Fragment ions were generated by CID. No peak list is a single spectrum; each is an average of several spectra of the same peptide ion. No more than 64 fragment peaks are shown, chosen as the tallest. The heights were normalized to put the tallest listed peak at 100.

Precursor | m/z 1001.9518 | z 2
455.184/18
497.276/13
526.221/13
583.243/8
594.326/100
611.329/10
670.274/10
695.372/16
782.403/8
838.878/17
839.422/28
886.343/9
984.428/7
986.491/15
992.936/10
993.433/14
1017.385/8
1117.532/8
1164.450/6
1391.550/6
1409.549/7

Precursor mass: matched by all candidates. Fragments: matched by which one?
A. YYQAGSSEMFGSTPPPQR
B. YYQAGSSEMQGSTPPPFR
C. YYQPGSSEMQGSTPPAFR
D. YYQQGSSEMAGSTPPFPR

Candidate A: YYQAGSSEMFGSTPPPQR. Totals of matched b and y ions: 16 for A, 9 for B, 2 for C and 3 for D.

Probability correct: 99%
Identified fragments:
594.326 → y5
839.422 → y8
455.184 → b3
838.878 → y16²⁺
695.372 → y6
986.491 → y9
993.433 → prec-NH3²⁺
497.276 → y4
526.221 → b4
992.936 → prec-H2O²⁺
670.274 → b6
886.343 → b8
583.243 → b5
1117.532 → y10
782.403 → y7
1017.385 → b9
1409.549 → b13
1164.450 → b10